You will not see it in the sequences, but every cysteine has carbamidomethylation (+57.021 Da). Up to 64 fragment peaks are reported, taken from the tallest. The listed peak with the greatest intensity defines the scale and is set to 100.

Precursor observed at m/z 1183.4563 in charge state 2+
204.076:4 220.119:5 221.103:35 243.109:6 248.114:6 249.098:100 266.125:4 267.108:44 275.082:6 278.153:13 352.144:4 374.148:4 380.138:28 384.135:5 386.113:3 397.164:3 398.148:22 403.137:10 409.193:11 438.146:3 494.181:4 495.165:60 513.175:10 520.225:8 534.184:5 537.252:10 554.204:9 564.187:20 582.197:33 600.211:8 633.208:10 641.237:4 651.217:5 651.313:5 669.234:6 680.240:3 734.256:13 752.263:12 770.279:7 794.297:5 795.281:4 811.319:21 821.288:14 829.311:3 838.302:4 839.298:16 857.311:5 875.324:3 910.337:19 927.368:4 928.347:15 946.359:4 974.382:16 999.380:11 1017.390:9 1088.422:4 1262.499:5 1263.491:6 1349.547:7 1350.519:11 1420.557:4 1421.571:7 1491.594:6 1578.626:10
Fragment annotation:
y2 +MK 278.15
y3 +M 409.19
y4 +Q 537.25
y6 +CN 811.32
y7 +Y 974.38
y8 +N 1088.42
y10 +SS 1262.50
y11 +S 1349.55
y12 +A 1420.56
y13 +A 1491.59
y14 +S 1578.63
y17(2+) +SST 927.37
b2 +Q[Deamidated]H 267.11
b3 +M 398.15
b4 +D 513.18
b5 +S 600.21
b8 +STS 875.32
b9 +A 946.36
b10 +A 1017.39
y4-NH3 520.23
y6-NH3 794.30
b2-H2O 249.10
b3-H2O 380.14
b4-H2O 495.17
b5-H2O 582.20
b6-H2O 669.23
b7-H2O 770.28
b8-H2O 857.31
b9-H2O 928.35
b10-H2O 999.38
int(NQ) 243.11
int(CN) 275.08
int(NQM) 374.15
int(HMD) 384.14
int(CNQ) 403.14
int(NYC) 438.15
y12 isotope 1421.57
ID: Q[Deamidated]HMDSSTSAASSSNYCNQMMK
Confidence: confident
Chemical formula: C91H144N28O38S4 | Error: -4.2 ppm | Explained intensity: 70% | Backbone bonds with an ion: 15 of 20 | From protein: Ribonuclease pancreatic (RNASE1, P61823) | Residues: 37-57 | Taxon: Bos taurus | Neutral mass: 2364.898 Da | Residues whose order the peaks leave open: Q1-H2, S6-T7, C16-N17, M20-K21

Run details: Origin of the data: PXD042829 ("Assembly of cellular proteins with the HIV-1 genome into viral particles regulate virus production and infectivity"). The sample originates from Homo sapiens. Digestion enzyme: trypsin. These spectra were measured on Q Exactive. Charge deconvolution was applied to those fragments whose charge was readable.